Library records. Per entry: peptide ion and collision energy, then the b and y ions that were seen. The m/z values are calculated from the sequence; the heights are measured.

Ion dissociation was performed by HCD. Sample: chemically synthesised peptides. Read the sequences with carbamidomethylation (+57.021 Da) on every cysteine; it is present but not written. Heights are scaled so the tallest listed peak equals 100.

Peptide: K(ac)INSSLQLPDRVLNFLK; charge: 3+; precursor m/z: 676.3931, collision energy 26
(1101.641 2) [y9]; (929.033 13) [y16++]; (884.491 2) [b15++]; (872.491 100) [y15++]; (815.470 14) [y14++]
(810.957 2) [b14++]; (771.954 7) [y13++]; (728.438 4) [y12++]; (671.896 3) [y11++]; (551.324 2) [y9++]
(398.240 2) [b3]; (284.197 10) [b2]; (147.113 2) [y1]

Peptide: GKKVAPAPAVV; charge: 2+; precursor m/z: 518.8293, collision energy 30
(919.572 8) [b10]; (820.504 44) [b9]; (749.467 1) [b8]; (652.414 29) [b7]; (581.377 4) [b6]
(553.334 3) [y6]; (484.324 10) [b5]; (460.290 73) [b10++]; (413.287 3) [b4]; (410.756 100) [b9++]
(385.245 18) [y4]; (375.237 21) [b8++]; (326.711 7) [b7++]; (314.219 2) [b3]; (217.155 23) [y2]
(186.124 2) [b2]; (118.086 19) [y1]

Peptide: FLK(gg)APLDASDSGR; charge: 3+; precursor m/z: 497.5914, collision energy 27
(988.469 3) [y10]; (970.536 3) [b8]; (917.432 37) [y9]; (899.499 11) [b7]; (820.380 9) [y8]
(784.472 8) [b6]; (707.295 100) [y7]; (672.349 6) [y12++]; (671.388 6) [b5]; (615.807 21) [y11++]
(592.269 57) [y6]; (574.335 24) [b4]; (521.231 99) [y5]; (503.298 12) [b3]; (494.738 3) [y10++]
(485.771 3) [b8++]; (459.220 13) [y9++]; (450.253 7) [b7++]; (434.199 43) [y4]; (392.739 4) [b6++]
(336.197 9) [b5++]; (319.172 36) [y3]; (296.638 6) [y6++]; (261.160 22) [b2]; (261.119 9) [y5++]
(232.140 3) [y2]; (175.119 6) [y1]

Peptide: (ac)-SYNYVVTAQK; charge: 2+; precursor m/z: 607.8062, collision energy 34
(1085.563 2) [y9]; (922.499 19) [y8]; (808.456 41) [y7]; (669.288 5) [b5]; (645.393 82) [y6]
(570.219 32) [b4]; (546.325 100) [y5]; (447.256 74) [y4]; (407.156 46) [b3]; (346.208 37) [y3]
(293.113 10) [b2]; (275.171 23) [y2]; (147.113 28) [y1]

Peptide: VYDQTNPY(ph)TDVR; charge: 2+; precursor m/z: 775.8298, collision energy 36
(1288.521 14) [y10]; (1045.435 29) [y8]; (944.387 36) [y7]; (830.344 100) [y6]; (733.292 5) [y5]
(607.272 1) [b5]; (506.225 2) [b4]; (490.262 5) [y4]; (415.676 15) [y6++]; (389.214 5) [y3]
(378.166 9) [b3]; (274.187 91) [y2]; (263.139 17) [b2]; (175.119 20) [y1]

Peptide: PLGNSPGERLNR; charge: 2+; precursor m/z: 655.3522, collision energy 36
(1135.585 71) [b11]; (1099.560 29) [y10]; (841.464 29) [y7]; (606.826 71) [y11++]; (558.347 29) [y4]
(550.284 43) [y10++]; (469.241 29) [b5]; (464.752 29) [y8++]; (421.236 43) [y7++]; (402.246 29) [y3]
(382.208 29) [b4]; (268.166 43) [b3]; (211.144 57) [b2]; (175.119 100) [y1]

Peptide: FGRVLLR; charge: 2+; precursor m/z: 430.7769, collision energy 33
(686.435 32) [b6]; (573.351 34) [b5]; (500.355 43) [y4]; (460.267 5) [b4]; (401.287 24) [y3]
(361.198 15) [b3]; (357.243 6) [y6++]; (288.203 14) [y2]; (205.097 10) [b2]; (175.119 100) [y1]

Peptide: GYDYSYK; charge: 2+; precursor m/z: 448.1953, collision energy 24
(675.298 100) [y5]; (560.271 25) [y4]; (419.685 8) [y6++]; (397.208 11) [y3]; (336.119 8) [b3]
(310.176 7) [y2]; (221.092 18) [b2]; (147.113 8) [y1]